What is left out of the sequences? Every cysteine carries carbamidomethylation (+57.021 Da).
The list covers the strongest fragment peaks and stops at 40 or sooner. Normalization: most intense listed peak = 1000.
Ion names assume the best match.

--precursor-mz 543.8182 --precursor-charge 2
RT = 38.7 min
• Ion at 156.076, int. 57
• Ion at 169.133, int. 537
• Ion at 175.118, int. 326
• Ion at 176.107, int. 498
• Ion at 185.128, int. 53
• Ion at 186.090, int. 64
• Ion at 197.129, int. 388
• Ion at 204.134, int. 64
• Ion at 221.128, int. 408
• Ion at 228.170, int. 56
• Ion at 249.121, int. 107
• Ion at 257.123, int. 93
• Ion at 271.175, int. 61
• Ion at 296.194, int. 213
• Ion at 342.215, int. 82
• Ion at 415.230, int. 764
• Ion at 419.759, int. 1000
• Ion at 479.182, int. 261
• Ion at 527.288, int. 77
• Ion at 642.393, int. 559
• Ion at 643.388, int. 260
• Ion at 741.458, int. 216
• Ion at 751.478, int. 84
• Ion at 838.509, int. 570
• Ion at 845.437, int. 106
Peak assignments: 169.133 PV-CO internal, 197.129 PV internal, 204.134 y2, 221.128 a2, 228.170 VK internal, 249.121 b2, 296.194 PVV internal, 415.230 y4, 419.759 y8(2+), 642.393 y6, 741.458 y7, 838.509 y8
Leading candidate: FTPVVKPNGK
Confidence: near certain, 99%
Also possible: n/a
PTMs: none; Error: -1.4 ppm; Intensity explained: 71%; Bonds covered: 5 of 9; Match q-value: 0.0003; Protein match: Motility hub protein FimV (fimV, Q9HZA6); Observed mass: 1085.622 Da; Order taken from the database: F1-T2, V5-K6, P7-N8, G9-K10

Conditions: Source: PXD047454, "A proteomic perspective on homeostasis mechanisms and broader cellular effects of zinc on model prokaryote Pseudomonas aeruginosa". Sample: Pseudomonas aeruginosa PAO1. The sample: material: cells; medium: M9 minimal medium; time: 16 h (mid-log phase). The digesting enzyme was trypsin. Tandem mass spectra were obtained on Q Exactive.